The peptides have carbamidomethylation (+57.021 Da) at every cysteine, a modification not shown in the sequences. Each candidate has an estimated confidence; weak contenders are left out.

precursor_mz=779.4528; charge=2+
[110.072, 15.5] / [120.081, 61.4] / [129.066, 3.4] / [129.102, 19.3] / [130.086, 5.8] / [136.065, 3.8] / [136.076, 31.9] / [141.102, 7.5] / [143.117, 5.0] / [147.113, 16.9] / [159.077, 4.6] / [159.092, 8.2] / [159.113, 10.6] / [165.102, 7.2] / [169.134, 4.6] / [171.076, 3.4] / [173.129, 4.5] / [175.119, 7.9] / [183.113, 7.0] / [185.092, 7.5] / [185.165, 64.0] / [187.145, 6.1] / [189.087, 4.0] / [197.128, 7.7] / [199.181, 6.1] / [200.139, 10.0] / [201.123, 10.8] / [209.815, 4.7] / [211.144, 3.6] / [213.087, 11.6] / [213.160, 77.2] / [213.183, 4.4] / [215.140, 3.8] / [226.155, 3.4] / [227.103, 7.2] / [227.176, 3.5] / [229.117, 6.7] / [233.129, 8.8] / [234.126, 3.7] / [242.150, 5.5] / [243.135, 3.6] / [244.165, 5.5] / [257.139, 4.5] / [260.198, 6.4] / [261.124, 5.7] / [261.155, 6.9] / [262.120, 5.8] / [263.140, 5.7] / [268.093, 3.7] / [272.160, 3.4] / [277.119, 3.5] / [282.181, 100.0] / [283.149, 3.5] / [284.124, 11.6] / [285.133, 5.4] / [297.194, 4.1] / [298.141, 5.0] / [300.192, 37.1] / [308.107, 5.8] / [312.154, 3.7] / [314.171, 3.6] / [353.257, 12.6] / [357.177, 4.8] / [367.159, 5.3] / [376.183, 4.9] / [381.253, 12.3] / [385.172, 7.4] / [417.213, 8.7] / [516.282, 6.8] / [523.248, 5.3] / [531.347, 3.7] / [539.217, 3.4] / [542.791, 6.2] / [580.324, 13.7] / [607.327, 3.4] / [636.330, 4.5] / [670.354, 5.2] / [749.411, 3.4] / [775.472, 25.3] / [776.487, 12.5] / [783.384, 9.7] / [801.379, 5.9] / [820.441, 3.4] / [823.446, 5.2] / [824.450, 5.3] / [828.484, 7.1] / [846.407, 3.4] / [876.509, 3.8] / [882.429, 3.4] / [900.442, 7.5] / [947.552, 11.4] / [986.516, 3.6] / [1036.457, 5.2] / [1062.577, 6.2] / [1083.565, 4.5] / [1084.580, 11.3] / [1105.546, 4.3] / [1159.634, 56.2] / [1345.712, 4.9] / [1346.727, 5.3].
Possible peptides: {"VLSVPDATPFTAVLK": 0.90}
Mods: none
Elemental formula: C73H120N16O21
Error: +6.2 ppm
Intensity explained: 60%
Neutral mass: 1556.891 Da
Ions assigned: y1 147.11 | y2 260.20 | y5 531.35 | y7 775.47 | y8 876.51 | y9 947.55 | y10 1062.58 | y11 1159.63 | y11²⁺ 580.32 | y13 1345.71 | b2 213.16 | b3 300.19 | y1-H2O 129.10 | y1-NH3 130.09 | b3-H2O 282.18 | b4-H2O 381.25 | a2 185.17 | internal VP-CO 169.13 | internal LS-CO 173.13 | internal LS-H2O 183.11 | internal PD-CO 185.09 | internal VP 197.13 | internal LS 201.12 | internal PD 213.09 | internal TAV 272.16 | internal PDA 284.12 | internal VPD 312.15 | internal PDAT 385.17 | internal ATPF 417.21 | internal PFTAV 516.28 | imm. F 120.08
Likely interfering peptide: IDQLEGDHQLIQEALIFDNK (3+, m/z 780.40): b2 229.12 | y2 261.16 | b3 357.18 | y3 376.18 | y4 523.25 | y5 636.33

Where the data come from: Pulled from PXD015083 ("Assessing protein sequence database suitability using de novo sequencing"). Conditions of this sample: organism: Leucoraja erinacea (little skate); material: ampullae of Lorenzini hydrogel; extract: tryptic digest, MCX solid phase extraction. Digestion protease: trypsin. Fragmentation used: HCD.